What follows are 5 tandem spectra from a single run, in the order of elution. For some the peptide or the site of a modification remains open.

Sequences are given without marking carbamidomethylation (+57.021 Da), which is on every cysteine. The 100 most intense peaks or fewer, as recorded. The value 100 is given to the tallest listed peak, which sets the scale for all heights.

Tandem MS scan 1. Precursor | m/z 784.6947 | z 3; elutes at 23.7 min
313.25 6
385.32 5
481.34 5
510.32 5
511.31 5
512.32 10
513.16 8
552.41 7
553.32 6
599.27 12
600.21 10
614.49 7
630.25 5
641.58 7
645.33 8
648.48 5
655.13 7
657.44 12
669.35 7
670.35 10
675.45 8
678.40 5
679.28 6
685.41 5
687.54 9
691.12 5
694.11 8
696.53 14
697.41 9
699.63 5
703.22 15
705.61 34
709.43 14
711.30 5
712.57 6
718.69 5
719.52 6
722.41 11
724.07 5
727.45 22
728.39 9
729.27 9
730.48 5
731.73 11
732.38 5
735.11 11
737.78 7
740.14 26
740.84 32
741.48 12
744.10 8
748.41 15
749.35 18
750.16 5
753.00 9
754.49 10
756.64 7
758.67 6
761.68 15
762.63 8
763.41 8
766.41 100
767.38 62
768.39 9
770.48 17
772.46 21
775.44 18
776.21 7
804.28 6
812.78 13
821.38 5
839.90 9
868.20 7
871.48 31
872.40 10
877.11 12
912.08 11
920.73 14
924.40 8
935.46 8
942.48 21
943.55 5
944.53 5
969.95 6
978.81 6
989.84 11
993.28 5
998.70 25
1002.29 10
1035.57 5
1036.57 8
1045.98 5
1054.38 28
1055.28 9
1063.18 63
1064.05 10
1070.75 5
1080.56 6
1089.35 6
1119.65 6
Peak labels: y4 = 512.32, y5 = 599.27, y6 = 727.45, y8 = 871.48, y9 = 942.48, y13++ = 687.54, y14++ = 744.10, y18++ = 969.95, y19++ = 998.70, y20++ = 1063.18, y21++ = 1119.65, b6 = 657.44, b13++ = 705.61, b14++ = 740.84, b17++ = 877.11, b18++ = 920.73, b19++ = 1002.29, y7-H2O = 766.41, b13-H2O++ = 696.53, b15-H2O++ = 775.44, y6-H2O or y20+++ = 709.43, y15++ or b16++ = 812.78, y7-H2O isotope = 767.38, y8 isotope = 872.40, y9 isotope = 943.55
ID: LLEGEDAHLSSQ[+0.9840]QASGQSYSSR picked at isotope +1
Match probability: 40%
Other possibilities: LLEGEDAHLSSQQ[+0.9840]ASGQSYSSR picked at isotope +1 40%; LLEGEDAHLSSQ[+0.9840]Q[+0.9840]ASGQSYSSR 5%
The 1 Da shift has two readings: isotope or deamidation.

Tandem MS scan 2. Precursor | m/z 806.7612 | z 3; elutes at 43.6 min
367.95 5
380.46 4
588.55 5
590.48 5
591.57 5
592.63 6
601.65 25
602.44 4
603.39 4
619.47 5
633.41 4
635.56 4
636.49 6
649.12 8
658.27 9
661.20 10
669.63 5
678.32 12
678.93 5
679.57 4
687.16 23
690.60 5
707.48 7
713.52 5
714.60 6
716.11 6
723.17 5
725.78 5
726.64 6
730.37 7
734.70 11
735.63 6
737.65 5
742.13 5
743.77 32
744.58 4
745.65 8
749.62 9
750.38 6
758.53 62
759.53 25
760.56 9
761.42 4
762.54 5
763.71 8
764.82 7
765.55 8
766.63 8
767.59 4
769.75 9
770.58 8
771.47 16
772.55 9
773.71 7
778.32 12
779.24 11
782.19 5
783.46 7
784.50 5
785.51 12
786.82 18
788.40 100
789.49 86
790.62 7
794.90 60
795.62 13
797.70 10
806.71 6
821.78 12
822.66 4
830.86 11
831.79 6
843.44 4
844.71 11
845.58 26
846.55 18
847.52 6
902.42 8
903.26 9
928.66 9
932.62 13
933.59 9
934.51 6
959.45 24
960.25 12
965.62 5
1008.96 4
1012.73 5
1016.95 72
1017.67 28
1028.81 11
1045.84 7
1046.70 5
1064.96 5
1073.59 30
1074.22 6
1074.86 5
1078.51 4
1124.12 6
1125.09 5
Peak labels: no assignments
ID: not identified

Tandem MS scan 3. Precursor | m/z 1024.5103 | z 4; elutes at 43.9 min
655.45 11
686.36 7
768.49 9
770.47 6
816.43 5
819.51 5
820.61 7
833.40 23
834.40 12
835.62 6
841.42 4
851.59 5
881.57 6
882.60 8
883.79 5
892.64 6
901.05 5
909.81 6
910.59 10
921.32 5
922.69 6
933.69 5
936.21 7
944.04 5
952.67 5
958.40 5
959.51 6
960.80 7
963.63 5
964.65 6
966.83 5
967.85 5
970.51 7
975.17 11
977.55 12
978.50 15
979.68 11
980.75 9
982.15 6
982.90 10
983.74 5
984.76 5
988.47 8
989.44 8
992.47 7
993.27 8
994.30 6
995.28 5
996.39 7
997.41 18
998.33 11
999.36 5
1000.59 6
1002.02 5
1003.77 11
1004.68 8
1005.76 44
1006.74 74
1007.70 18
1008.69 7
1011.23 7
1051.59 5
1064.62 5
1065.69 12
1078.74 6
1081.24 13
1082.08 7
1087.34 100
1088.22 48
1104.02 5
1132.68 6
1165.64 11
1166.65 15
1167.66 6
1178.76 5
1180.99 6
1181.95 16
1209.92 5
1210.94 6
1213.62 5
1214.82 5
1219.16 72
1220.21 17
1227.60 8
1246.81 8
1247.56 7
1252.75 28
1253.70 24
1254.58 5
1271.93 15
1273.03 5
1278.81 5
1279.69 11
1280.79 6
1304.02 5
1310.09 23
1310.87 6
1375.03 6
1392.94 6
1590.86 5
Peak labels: no assignments
ID: none found

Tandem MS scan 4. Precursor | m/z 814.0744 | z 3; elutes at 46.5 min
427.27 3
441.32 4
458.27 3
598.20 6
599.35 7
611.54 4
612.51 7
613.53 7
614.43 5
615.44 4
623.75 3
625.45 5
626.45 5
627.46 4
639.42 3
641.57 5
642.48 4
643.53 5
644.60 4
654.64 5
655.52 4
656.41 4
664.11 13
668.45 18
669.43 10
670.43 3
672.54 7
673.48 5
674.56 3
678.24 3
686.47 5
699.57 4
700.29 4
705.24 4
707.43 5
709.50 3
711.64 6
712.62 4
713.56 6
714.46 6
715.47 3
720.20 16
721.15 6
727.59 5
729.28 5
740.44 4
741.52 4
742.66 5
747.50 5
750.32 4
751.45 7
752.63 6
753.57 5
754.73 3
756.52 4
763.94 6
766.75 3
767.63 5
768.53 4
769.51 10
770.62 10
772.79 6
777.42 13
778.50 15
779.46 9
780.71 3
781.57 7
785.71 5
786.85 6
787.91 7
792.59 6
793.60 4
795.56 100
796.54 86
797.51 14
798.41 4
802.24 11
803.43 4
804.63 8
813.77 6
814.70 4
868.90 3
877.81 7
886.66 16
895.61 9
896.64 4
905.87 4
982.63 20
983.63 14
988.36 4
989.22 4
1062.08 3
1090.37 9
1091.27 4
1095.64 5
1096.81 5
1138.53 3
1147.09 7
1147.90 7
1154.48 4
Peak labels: y6 = 668.45, y7 = 781.57, y8 = 895.61, y9 = 982.63, y10 = 1095.64, b16++ = 886.66, b12-H2O++ or y12-NH3++ = 664.11, y20-H2O++ or b20++ = 1090.37, y6 isotope = 669.43, y8 isotope = 896.64, y9 isotope = 983.63
ID: LQ[+0.9840]PHEFQGGTFTISNLGM[+15.9949]FGIK picked at isotope +1
Match probability: 70%
Other possibilities: LQPHEFQGGTFTISN[+0.9840]LGM[+15.9949]FGIK picked at isotope +1 15%

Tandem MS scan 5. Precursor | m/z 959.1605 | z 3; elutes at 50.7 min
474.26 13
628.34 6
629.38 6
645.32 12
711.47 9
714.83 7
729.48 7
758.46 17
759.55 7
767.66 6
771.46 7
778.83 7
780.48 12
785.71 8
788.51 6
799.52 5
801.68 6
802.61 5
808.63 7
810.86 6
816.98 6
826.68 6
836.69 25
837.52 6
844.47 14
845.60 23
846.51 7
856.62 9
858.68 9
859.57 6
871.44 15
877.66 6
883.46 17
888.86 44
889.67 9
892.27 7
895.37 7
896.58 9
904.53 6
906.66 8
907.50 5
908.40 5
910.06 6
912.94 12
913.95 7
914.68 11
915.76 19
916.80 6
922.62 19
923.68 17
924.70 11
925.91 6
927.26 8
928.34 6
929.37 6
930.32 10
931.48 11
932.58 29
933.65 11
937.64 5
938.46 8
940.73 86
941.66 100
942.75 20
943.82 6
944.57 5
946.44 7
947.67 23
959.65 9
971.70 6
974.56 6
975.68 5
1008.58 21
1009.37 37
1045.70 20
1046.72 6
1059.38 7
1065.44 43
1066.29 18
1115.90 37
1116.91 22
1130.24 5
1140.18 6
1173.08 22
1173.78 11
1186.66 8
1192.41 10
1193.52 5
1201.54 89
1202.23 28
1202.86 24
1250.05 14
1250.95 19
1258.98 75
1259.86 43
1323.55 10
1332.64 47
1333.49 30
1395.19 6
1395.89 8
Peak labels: y6 = 758.46, y7 = 914.68, y8 = 1045.70, y9 = 1192.41, y10++ = 645.32, y14++ = 888.86, y21++ = 1173.08, b7 = 771.46, b17++ = 915.76, y7-H2O = 896.58, b17-H2O++ = 906.66, y8 isotope = 1046.72, y9 isotope = 1193.52
ID: WVPFAAVAAANCVN[+0.9840]IPM[+15.9949]MRQQELIK picked at isotope +1
Match probability: 20%
Other possibilities: WVPFAAVAAANCVNIPM[+15.9949]MRQQELIK picked at isotope +2 10%
The 1 Da shift has two readings: isotope or deamidation.

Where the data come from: The sample is from Homo sapiens. The study maps proteins bound to the long non-coding RNA TUG1 in HEK293T cells by CRISPR-guided proximity biotinylation (CARPID) followed by quantitative mass spectrometry, under normal conditions and after camptothecin treatment. MALAT1-targeted CARPID serves as a specificity comparison. Sample conditions: strain: HEK293T; material: cells; method: CARPID proximity labelling, LC-MS/MS. The proteins were cleaved with trypsin. Fragmentation mode: CID. Fragment m/z values are accurate only to about 0.5.